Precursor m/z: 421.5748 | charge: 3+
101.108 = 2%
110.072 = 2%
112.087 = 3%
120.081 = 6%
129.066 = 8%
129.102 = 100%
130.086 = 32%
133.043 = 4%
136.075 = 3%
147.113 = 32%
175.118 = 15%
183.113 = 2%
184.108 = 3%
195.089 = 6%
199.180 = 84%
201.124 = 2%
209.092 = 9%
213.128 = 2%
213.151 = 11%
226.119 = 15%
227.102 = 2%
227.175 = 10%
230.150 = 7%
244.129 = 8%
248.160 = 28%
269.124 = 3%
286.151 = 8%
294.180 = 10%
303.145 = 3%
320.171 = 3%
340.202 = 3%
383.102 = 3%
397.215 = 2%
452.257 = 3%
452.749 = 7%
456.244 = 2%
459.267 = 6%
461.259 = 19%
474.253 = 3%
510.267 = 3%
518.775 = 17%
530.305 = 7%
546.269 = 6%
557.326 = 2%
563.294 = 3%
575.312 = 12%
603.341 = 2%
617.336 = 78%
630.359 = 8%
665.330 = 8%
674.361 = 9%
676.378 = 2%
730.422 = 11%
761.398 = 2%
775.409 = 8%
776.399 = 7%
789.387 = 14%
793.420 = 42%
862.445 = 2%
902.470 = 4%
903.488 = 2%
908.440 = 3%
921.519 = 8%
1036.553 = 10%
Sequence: LLDKYRPETK [near certain]
Modified residues: none
Calculated mass: 1261.7030 Da
Mass error: -0.4 ppm
Bond coverage: 8 of 9
Organism: Dreissena polymorpha
Precursor neutral mass: 1261.703 Da
Fragment ions: 101.108 [imm(K)]; 112.087 [imm(R-NH3)]; 129.102 [y1-H2O]; 130.086 [y1-NH3]; 136.075 [imm(Y)]; 147.113 [y1]; 199.180 [a2]; 209.092 [internal PE-H2O]; 227.102 [internal PE]; 227.175 [b2]; 230.150 [y2-H2O]; 244.129 [internal DK]; 248.160 [y2]; 320.171 [internal YR]; 397.215 [y6 2+]; 452.257 [y7-H2O 2+]; 452.749 [y7-NH3 2+]; 456.244 [y4-H2O]; 461.259 [y7 2+]; 474.253 [y4]; 510.267 [y8-NH3 2+]; 518.775 [y8 2+]; 546.269 [internal YRPE]; 563.294 [internal DKYR]; 575.312 [y9 2+]; 630.359 [y5]; 775.409 [y6-H2O]; 776.399 [y6-NH3]; 793.420 [y6]; 903.488 [y7-H2O]; 921.519 [y7]; 1036.553 [y8]

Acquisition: The sample material stems from Dreissena polymorpha. The digest was prepared with trypsin. Analysis was carried out on Q Exactive HF.